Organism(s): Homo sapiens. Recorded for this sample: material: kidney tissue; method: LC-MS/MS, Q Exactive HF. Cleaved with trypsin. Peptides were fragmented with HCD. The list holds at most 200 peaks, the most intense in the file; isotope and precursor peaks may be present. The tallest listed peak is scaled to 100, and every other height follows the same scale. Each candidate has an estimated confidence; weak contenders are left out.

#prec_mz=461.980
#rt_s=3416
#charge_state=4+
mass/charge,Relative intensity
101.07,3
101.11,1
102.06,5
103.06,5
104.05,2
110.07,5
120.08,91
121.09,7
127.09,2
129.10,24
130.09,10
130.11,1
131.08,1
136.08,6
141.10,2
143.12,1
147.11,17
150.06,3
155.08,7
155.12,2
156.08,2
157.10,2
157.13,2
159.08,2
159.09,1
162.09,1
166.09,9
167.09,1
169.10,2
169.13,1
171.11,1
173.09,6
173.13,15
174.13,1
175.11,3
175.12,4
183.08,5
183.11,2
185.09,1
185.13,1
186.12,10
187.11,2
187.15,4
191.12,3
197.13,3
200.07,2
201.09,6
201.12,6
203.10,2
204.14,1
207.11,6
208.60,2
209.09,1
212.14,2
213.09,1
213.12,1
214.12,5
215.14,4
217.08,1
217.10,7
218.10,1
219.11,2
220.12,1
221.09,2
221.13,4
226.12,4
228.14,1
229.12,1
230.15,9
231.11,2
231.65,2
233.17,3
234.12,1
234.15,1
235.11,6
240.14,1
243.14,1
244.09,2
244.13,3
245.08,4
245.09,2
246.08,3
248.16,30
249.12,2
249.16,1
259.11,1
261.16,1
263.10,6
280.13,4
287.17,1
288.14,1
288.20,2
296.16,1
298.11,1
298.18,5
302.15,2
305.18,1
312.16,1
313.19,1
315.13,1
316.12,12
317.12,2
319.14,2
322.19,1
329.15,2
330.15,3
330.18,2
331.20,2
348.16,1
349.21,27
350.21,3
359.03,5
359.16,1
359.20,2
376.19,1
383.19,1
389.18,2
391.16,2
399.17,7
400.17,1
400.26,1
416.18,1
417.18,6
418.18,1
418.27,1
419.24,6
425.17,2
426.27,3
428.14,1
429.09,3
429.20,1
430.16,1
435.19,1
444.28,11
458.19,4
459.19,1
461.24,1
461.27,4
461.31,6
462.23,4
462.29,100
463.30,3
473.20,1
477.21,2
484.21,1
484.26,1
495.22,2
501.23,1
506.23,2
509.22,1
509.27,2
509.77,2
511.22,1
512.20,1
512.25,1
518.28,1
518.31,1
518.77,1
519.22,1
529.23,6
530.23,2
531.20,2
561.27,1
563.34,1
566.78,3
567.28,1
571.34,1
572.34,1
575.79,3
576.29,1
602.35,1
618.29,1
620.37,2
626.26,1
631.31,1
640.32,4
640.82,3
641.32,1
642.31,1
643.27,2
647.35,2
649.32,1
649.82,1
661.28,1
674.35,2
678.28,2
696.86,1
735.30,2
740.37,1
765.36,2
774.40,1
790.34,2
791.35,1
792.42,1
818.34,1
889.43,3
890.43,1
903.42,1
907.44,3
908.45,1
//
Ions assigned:
imm(K) 101.11
a_1+ 102.06
imm(F) 120.08
imm(F) iso1 121.09
y_1-H2O+ 129.10
y_1-NH3+ 130.09
y_1-H2O+ iso1 130.11
internal GT-CO 131.08
y_1+ 147.11
internal GT 159.08
a_2+ 173.09
internal SL-CO 173.13
internal SL-CO iso1 174.13
y_3++ 175.11
b_2-H2O+ 183.08
internal SL-H2O 183.11
internal TT-H2O 185.09
internal TI-CO 187.15
internal AF-CO 191.12
internal TI-H2O 197.13
b_2+ 201.09
internal SL 201.12
internal TT 203.10
internal FS-CO 207.11
internal TI 215.14
internal FS-H2O 217.10
internal FS-H2O iso1 218.10
internal AF 219.11
y_2-H2O+ 230.15
y_4++ 231.65
internal LF-CO 233.17
internal FS 235.11
internal DK 244.13
y_2+ 248.16
y_2+ iso1 249.16
internal LF 261.16
internal FD 263.10
b_3-H2O+ 330.15
y_3-H2O+ 331.20
b_3+ 348.16
y_3+ 349.21
y_3+ iso1 350.21
internal DKD 359.16
y_7-H2O++ 359.20
internal LFD 376.19
internal DKDG 416.18
b_4-H2O+ 417.18
b_4-H2O+ iso1 418.18
b_4+ 435.19
y_4-H2O+ 444.28
internal FDKD 506.23
y_10-H2O++ 509.27
y_10-H2O++ iso1 509.77
y_10++ 518.28
y_10++ iso1 518.77
y_5+ 563.34
y_11-H2O++ 566.78
y_11-H2O++ iso1 567.28
y_11++ 575.79
y_11++ iso1 576.29
y_6-H2O+ 602.35
y_6+ 620.37
y_12-H2O++ 640.32
y_12-H2O++ iso1 640.82
y_12-H2O++ iso2 641.32
y_12++ 649.32
y_12++ iso1 649.82
y_13-H2O++ 696.86
y_14-H2O++ 740.37
y_8-H2O+ 774.40
y_8+ 792.42
y_9-H2O+ 889.43
y_9-H2O+ iso1 890.43
y_9+ 907.44
y_9+ iso1 908.45
Peptide call: EAFSLFDKDGDGTITTK (99%)
Calculated mass: 1843.8840 Da | Explained intensity: 51% | Bond coverage: 14 of 16 | Residues whose order the peaks leave open: E1-A2, G10-D11